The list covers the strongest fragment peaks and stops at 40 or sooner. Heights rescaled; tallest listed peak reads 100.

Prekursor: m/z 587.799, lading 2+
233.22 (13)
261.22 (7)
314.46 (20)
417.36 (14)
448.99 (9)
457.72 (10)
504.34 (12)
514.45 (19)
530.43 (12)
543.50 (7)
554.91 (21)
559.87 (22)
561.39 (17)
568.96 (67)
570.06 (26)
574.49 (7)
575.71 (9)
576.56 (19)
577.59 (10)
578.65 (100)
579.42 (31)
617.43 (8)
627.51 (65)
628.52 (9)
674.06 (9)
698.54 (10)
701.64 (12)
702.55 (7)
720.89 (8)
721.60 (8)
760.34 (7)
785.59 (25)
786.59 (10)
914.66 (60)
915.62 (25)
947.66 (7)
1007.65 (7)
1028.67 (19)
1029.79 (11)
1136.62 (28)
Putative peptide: FLESHEWVK - high
PTMs: none
Molecular formula: C56H79N13O15
Share of listed intensity explained: 42%
Bonds covered: 6 of 8
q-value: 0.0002
Precursor neutral mass: 1173.583 Da
Stretches of unproven order: E6-V8
Peak identities: 233.22 is a2; 261.22 is b2; 448.99 is y7-H2O++; 514.45 is y8++; 543.50 is y4-H2O; 561.39 is y4; 578.65 is p-H2O++; 698.54 is y5; 785.59 is y6; 786.59 is y6 isotope; 914.66 is y7; 915.62 is y7 isotope; 1028.67 is b8; 1029.79 is b8 isotope

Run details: Source organism: Selaginella moellendorffii. The sample: run type: fraction series; material: green tissue; extract: native protein extract, size exclusion chromatography; fraction: SEC fraction 12. Proteolysis: trypsin. These spectra were measured on Orbitrap Fusion Lumos. Fragment masses are of low resolution, good to about 0.5 m/z.